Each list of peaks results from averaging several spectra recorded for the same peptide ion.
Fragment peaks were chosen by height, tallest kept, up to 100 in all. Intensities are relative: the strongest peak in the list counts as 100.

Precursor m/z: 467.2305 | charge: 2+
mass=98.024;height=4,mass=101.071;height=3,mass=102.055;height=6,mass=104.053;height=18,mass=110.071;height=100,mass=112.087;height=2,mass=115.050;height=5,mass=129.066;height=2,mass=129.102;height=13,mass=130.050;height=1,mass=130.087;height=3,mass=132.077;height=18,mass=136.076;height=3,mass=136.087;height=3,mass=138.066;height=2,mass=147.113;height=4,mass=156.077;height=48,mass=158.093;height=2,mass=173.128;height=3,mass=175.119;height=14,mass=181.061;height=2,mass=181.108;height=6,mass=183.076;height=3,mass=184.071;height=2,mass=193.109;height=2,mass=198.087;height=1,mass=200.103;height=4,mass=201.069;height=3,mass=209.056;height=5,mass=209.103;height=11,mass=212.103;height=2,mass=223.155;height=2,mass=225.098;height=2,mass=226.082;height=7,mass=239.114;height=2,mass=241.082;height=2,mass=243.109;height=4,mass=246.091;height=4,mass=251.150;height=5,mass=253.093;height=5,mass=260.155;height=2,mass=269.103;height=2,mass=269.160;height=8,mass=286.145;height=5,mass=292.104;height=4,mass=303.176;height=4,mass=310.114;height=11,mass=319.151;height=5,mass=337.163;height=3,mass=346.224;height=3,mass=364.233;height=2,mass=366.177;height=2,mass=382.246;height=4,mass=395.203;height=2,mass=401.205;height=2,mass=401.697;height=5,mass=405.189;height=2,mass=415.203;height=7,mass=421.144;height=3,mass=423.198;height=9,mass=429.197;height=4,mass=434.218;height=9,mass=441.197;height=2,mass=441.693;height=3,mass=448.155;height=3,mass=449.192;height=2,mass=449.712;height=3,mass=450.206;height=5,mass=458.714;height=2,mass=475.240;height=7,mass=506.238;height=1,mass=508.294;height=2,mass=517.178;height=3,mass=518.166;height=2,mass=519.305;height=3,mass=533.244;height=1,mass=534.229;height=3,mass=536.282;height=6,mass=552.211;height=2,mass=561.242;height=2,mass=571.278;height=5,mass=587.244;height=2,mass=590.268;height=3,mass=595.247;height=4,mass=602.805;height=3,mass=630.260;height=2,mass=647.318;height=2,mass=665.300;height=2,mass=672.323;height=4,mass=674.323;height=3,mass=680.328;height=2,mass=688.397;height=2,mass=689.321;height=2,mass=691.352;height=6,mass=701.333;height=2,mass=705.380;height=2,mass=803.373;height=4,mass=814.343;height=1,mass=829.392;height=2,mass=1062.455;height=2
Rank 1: NQGDHLLH [0.99]
Mods: none
Elemental formula: C39H60N14O13
Explained intensity: 44%
Bonds covered: 5 of 7
Source protein: Chaperone protein DnaK (dnaK, P0A6Y8)
Location: 537-544
Taxon: Escherichia coli
Fragment ions: 156.077: y1 | 269.160: y2 | 382.246: y3 | 519.305: y4 | 260.155: y4++ | 691.352: y6 | 243.109: b2 | 552.211: b5 | 665.300: b6 | 138.066: y1-H2O | 251.150: y2-H2O | 364.233: y3-H2O | 401.205: y7-H2O++ | 401.697: y7-NH3++ | 225.098: b2-H2O | 226.082: b2-NH3 | 458.714: parent-NH3++ | 310.114: int GDH | 366.177: int DHL | 423.198: int GDHL | 101.071: imm(Q) | 110.071: imm(H)

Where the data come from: The sample under study is from Escherichia coli. Fragmentation technique: HCD.